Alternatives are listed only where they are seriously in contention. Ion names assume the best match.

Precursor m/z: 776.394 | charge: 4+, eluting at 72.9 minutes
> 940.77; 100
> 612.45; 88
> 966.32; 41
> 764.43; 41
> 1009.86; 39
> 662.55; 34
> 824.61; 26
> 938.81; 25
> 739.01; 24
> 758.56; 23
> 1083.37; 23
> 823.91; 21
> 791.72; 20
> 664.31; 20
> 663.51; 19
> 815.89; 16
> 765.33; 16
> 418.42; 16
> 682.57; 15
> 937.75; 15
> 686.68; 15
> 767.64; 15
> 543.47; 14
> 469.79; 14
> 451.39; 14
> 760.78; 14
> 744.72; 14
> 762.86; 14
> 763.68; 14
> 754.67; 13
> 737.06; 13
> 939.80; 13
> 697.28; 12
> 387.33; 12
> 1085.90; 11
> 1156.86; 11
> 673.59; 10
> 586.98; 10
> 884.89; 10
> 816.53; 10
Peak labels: y3 (451.39), y6 (824.61), y8 2+ (686.68), y13 2+ (937.75), y14 2+ (966.32), y15 2+ (1009.86), y16 2+ (1083.37), y17 2+ (1156.86), b5 (791.72), b6 (938.81), b7 (1085.90), b11 2+ or y9 2+ (737.06), b12-H2O 2+ or a5 (763.68), b6 isotope (939.80)
Candidate sequences:
  [TMTpro]-VQSTAFFSGDQASTDK[TMTpro]EEDYIR (0.99)
Modifications: a TMTpro tag on the N-terminus and a TMTpro tag on K16
Elemental formula: C123[13C]14H210N30[15N]4O47
Backbone bonds with an ion: 8 of 21
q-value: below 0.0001
Protein's organism: Homo sapiens
Residues whose order the peaks leave open: V1-A5, D10-T14, D15-K16, E17-D19, Y20-R22

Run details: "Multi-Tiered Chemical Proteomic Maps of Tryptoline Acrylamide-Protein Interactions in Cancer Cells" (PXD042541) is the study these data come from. Source organism: Homo sapiens. Conditions of this sample: strain: Ramos; material: cells. Digested with trypsin. Fragmentation used: CID. The fragment scans are low resolution (about ±0.5 m/z).